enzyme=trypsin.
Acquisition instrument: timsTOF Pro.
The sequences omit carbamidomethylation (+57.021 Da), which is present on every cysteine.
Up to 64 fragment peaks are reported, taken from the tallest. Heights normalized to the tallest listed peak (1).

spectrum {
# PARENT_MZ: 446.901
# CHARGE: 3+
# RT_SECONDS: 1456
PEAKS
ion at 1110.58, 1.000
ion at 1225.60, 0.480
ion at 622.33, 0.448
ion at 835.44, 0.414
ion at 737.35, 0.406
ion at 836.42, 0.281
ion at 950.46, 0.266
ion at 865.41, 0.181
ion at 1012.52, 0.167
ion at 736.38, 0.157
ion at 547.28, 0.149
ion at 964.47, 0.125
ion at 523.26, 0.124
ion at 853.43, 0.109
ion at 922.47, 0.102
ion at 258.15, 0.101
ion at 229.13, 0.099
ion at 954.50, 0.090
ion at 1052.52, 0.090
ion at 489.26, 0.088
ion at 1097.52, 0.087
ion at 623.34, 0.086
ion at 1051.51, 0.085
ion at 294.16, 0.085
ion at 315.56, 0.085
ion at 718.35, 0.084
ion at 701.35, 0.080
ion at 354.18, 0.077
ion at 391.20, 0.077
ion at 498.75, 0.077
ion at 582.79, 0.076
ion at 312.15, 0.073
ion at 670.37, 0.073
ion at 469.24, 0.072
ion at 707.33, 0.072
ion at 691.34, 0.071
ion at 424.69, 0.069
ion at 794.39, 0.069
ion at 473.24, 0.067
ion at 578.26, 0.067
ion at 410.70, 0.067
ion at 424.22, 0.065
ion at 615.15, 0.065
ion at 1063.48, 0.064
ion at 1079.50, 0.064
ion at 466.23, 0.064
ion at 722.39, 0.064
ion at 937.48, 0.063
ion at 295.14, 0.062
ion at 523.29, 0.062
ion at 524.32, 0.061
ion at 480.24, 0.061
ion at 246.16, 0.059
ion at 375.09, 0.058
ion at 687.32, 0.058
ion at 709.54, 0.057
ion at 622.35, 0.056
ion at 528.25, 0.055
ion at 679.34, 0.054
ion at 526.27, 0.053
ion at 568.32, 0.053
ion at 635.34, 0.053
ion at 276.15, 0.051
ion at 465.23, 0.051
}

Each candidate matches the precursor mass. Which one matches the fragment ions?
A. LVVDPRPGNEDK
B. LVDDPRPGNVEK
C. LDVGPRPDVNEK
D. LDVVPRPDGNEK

C: LDVGPRPDVNEK.

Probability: 90%
Peaks accounted for: 258.15 is y2-H2O+ | 276.15 is y2+ | 312.15 is PDV internal | 469.24 is y8-NH3++ | 489.26 is y4+ | 547.28 is y10-NH3++ | 701.35 is y6+ | 937.48 is y8-NH3+ | 954.50 is y8+ | 1110.58 is y10+ | 1225.60 is y11+